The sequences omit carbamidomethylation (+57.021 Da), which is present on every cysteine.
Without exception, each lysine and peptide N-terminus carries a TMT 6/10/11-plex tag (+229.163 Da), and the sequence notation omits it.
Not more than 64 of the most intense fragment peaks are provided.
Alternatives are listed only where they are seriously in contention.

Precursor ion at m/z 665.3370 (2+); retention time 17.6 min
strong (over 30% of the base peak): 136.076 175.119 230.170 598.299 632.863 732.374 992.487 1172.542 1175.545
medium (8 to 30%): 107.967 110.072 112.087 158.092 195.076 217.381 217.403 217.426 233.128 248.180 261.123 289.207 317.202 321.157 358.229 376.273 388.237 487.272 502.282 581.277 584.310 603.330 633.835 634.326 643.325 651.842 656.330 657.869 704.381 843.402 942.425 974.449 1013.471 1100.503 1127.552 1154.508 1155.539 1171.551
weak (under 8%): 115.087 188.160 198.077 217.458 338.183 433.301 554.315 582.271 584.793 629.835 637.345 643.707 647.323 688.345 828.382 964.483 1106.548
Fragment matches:
- 175.119: y1
- 338.183: y2
- 598.299: y4
- 828.382: y6
- 942.425: y7
- 1013.471: y8
- 317.202: b1
- 388.237: b2
- 502.282: b3
- 603.330: b4
- 732.374: b5
- 992.487: b7
- 158.092: y1-17
- 321.157: y2-17
- 581.277: y4-17
- 289.207: a1
- 704.381: a5
- 656.330: prec-18^2
- 233.128: int. PY-28
- 261.123: int. PY
- 112.087: imm. R-17
- 136.076: imm. Y
- 230.170: cleaved tag
Peptide: SANTEPYYR
Posterior probability: 99%
Modifications: only the fixed ones
Calculated mass: 1328.6564 Da
Observed mass: 1328.659 Da

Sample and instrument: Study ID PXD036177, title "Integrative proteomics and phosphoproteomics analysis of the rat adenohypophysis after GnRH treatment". Sample from Rattus norvegicus. Recorded for this sample: material: adenohypophysis; multiplexed conditions: negative control and GnRH (gonadorelin) treated. Proteins were subjected to digestion with trypsin. Fragment spectra were generated by HCD and measured on Q Exactive HF.